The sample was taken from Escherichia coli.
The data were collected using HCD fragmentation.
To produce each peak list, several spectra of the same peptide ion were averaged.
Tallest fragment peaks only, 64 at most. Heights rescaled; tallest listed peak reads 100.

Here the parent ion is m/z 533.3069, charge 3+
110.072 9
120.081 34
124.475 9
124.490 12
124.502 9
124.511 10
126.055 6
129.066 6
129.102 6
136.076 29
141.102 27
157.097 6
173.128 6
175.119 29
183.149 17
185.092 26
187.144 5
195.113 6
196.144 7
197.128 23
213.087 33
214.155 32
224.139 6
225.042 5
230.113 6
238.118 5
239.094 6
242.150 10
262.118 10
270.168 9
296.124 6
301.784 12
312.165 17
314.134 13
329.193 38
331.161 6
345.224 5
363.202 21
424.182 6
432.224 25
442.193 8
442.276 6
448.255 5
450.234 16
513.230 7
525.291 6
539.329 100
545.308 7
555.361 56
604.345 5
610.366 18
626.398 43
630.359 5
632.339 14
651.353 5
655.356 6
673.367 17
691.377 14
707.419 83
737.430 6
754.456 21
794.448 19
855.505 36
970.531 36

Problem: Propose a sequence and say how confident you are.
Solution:
1) QLPPPASLSPAPLPGR 0.99

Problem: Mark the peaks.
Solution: 539.33 y(5) | 707.42 y(7) | 329.19 y(3) | 970.53 b(10)-H2O | 214.16 a(2) | 175.12 y(1) | 185.09 internal SP | 363.20 internal PPPA | 794.45 y(8) | 610.37 y(6) | 673.37 b(7)-H2O | 312.17 y(3)-NH3 | 450.23 internal PPPAS | 691.38 b(7) | 242.15 b(2) | 270.17 y(5) 2+ | 224.14 b(2)-H2O | 442.28 y(4) | 195.11 internal PP | 157.10 internal SP-CO | 630.36 y(13) 2+ | 604.35 b(6)